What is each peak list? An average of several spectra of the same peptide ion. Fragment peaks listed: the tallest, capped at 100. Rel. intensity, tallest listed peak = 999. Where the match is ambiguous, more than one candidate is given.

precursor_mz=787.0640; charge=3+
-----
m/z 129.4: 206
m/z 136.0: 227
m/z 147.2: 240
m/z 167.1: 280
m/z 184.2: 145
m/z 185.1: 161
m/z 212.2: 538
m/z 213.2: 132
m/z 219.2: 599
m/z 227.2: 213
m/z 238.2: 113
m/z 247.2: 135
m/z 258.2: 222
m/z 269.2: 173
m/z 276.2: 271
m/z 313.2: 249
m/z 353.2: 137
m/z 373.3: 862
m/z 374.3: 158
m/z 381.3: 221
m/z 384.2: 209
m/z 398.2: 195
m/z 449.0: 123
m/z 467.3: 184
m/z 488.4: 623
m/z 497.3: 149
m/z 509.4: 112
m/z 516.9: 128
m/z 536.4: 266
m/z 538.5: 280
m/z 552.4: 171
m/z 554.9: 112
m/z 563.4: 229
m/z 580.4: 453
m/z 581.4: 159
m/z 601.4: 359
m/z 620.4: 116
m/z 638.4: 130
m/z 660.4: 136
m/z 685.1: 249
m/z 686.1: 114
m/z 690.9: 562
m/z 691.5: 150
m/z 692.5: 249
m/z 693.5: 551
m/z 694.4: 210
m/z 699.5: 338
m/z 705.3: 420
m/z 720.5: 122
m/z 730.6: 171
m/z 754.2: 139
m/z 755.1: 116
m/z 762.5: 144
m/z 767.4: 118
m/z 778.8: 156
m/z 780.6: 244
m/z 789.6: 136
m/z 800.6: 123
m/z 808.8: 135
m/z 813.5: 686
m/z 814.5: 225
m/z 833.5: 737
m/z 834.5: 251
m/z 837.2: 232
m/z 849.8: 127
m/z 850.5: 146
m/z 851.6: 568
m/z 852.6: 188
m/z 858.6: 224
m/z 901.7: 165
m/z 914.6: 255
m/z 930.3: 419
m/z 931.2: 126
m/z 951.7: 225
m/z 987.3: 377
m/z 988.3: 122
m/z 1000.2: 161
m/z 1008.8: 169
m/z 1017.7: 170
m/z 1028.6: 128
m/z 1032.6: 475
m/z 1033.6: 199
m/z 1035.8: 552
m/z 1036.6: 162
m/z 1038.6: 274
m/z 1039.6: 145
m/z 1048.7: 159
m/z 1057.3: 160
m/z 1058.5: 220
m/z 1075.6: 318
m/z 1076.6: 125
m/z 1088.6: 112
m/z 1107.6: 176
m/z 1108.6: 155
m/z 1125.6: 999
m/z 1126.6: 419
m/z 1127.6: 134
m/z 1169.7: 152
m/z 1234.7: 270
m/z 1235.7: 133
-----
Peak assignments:
147.2,y1+
276.2,y2+
488.4,y4+
601.4,y5+
813.5,y7+
914.6,y8+
1028.6,y9+
1125.6,y10+
467.3,b4+
580.4,b5+
693.5,b6+
780.6,b7+
851.6,b8+
1035.8,b10+
1234.7,b12+
258.2,y2-H2O+
373.3,y3-H2O+
762.5,b7-H2O+
833.5,b8-H2O+
1017.7,b10-H2O+
1088.6,b11-H2O+
552.4,a5+
581.4,b5+ M+1
694.4,b6+ M+1
814.5,y7+ M+1
834.5,b8-H2O+ M+1
852.6,b8+ M+1
1036.6,b10+ M+1
1126.6,y10+ M+1
1235.7,b12+ M+1
Suggested sequence: SLEHLISAPSAQPNTPDLPDEK
Certainty: 99%
Modifications: none | Molecular formula: C102H163N27O37 | Calculated mass: 2358.1703 Da | Matched intensity: 42% | Backbone bonds with an ion: 14 of 21 | Order not shown by the fragments: S1-H4, P9-S10, A11-Q12, P16-D17, P19-D20

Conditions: Derived from Zea mays. The data were collected using HCD fragmentation. Fragment m/z values are accurate only to about 0.5.